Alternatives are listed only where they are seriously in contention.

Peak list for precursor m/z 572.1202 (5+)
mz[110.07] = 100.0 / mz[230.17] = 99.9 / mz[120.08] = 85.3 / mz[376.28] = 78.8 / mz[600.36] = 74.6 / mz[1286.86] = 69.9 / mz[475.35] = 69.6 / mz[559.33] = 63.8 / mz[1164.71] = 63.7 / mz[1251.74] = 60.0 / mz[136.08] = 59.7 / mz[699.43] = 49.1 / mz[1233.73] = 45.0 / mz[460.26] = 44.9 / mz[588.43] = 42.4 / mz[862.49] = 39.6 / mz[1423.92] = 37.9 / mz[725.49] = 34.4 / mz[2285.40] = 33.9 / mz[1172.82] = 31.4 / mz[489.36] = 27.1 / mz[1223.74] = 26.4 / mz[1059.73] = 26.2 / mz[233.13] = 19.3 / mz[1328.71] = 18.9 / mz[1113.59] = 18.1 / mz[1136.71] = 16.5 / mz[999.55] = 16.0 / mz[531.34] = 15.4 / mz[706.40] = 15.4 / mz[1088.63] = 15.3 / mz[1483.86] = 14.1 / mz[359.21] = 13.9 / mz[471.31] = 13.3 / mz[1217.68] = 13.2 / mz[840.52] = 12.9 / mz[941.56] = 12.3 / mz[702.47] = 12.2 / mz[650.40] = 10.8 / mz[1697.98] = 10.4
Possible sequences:
* [TMT6plex]-ETVFTK[TMT6plex]SPYQEFTDHLVK[TMT6plex] (secure)
PTMs: a TMT 6/10/11-plex tag on the N-terminus, a TMT 6/10/11-plex tag on K6 and a TMT 6/10/11-plex tag on K18
Precursor error: -1.1 ppm
Bonds covered: 14 of 17
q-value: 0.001
Protein: Small ribosomal subunit protein uS5 (RPS2, P15880)
Precursor neutral mass: 2855.565 Da
Order taken from the database: T5-K6, P8-Q10
Peak identities:
110.07 → immonium H
120.08 → immonium F
136.08 → immonium Y
230.17 → tag ion
359.21 → b1
376.28 → y1
460.26 → b2
475.35 → y2
531.34 → a3
559.33 → b3
588.43 → y3
706.40 → b4
725.49 → y4
840.52 → y5
941.56 → y6
1088.63 → y7
1136.71 → a6
1164.71 → b6
1217.68 → y8
1223.74 → a7
1233.73 → b7-H2O
1251.74 → b7
1328.71 → y9-NH3

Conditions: Sample source (organism): Homo sapiens. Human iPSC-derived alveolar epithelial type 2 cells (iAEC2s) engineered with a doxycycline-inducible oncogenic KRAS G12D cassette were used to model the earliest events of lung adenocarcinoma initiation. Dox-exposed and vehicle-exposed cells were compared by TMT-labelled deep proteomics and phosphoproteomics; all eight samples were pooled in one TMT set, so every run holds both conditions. Proteolytic enzyme: trypsin. Spectrometer: Q Exactive HF-X. These are deconvoluted peaks, so an ion of higher charge, the precursor included, can appear at its 1+ m/z.